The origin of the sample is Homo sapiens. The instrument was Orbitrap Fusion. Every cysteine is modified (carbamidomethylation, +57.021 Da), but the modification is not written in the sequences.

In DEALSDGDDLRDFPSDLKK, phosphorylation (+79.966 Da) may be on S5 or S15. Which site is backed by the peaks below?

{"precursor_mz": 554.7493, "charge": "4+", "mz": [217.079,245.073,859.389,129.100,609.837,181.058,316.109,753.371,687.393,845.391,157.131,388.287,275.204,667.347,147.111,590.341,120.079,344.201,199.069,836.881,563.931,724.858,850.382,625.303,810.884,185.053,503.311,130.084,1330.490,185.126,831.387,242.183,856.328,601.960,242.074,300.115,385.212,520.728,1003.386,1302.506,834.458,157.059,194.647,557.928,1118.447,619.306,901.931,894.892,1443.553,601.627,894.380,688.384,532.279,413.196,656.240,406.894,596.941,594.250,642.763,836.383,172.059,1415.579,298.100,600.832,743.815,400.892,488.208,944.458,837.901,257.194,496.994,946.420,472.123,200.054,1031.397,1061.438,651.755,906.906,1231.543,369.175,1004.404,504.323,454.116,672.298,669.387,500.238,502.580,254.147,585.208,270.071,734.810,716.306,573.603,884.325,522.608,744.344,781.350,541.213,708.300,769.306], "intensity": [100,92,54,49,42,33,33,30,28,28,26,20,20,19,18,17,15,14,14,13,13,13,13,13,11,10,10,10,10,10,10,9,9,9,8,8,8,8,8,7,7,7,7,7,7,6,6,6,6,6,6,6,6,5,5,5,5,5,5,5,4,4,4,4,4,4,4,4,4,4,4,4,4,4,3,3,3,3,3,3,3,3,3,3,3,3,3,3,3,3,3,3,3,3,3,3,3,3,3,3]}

y10(2+) at 609.837, y6 at 687.393 and y13(2+) at 753.371 can be explained by S5 but not by S15. Modified at S5: DEALS[Phospho]DGDDLRDFPSDLKK.

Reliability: high
What each peak is:
147.111  y1
275.204  y2
388.287  y3
194.647  y3(2+)
503.311  y4
590.341  y5
687.393  y6
344.201  y6(2+)
834.458  y7
609.837  y10(2+)
406.894  y10(3+)
667.347  y11(2+)
724.858  y12(2+)
753.371  y13(2+)
502.580  y13(3+)
810.884  y14(2+)
894.380  y15(2+)
245.073  b2
316.109  b3
129.100  y1-H2O
130.084  y1-NH3
257.194  y2-H2O
669.387  y6-H2O
600.832  y10-H2O(2+)
845.391  y15-H3PO4(2+)
901.931  y16-H3PO4(2+)
298.100  b3-H2O
642.763  b12-H3PO4(2+)
217.079  a2
157.131  int. AL-CO
185.126  int. AL
242.183  int. LK
300.115  int. PSD
385.212  int. DLR
413.196  int. PSDL
500.238  int. DDLR
532.279  int. LRDF
120.079  imm. F
504.323  y4 13C
894.892  y15(2+) 13C